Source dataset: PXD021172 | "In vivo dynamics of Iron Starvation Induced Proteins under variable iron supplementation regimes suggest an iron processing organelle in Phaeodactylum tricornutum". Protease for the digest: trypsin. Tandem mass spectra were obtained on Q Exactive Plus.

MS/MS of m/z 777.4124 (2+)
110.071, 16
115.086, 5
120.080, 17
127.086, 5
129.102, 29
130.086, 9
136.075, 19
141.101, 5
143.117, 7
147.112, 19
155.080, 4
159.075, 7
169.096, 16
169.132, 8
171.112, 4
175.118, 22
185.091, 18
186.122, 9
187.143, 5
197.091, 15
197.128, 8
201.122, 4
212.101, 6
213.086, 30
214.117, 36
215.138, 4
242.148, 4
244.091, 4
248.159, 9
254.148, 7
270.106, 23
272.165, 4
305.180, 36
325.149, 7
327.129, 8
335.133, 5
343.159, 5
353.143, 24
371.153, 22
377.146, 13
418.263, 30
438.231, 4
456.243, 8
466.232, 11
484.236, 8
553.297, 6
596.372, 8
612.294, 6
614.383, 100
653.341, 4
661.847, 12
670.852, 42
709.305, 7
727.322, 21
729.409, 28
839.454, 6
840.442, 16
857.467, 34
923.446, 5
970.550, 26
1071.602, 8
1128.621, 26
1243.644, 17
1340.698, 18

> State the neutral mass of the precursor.
1552.810 Da, where the mass equals 2 times (m/z − 1.00728).

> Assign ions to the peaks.
147.112 -> y1+; 248.159 -> y2+; 305.180 -> y3+; 418.263 -> y4+; 614.383 -> y6+; 729.409 -> y7+; 857.467 -> y8+; 970.550 -> y9+; 1071.602 -> y10+; 1128.621 -> y11+; 1243.644 -> y12+; 1340.698 -> y13+; 670.852 -> y13++; 214.117 -> b2+; 129.102 -> y1-H2O+; 130.086 -> y1-NH3+; 596.372 -> y6-H2O+; 839.454 -> y8-H2O+; 840.442 -> y8-NH3+; 661.847 -> y13-H2O++; 197.091 -> b2-NH3+; 186.122 -> a2+; 143.117 -> internal-LG-CO; 159.075 -> internal-GT; 169.132 -> internal-PV-CO; 171.112 -> internal-LG; 185.091 -> internal-PD-CO; 187.143 -> internal-TI-CO; 197.128 -> internal-PV; 212.101 -> internal-NP; 213.086 -> internal-PD; 215.138 -> internal-TI; 242.148 -> internal-IQ; 244.091 -> internal-QD; 270.106 -> internal-PDG; 327.129 -> internal-NPD; 371.153 -> internal-PDGT; 484.236 -> internal-PDGTI; 612.294 -> internal-PDGTIQ

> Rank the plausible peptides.
VNPDGTIQDPVLGTK, probability 99%

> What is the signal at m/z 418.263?
At m/z 418.263 the ion is y4+, which denotes the last 4 residues (LGTK), charge 1+.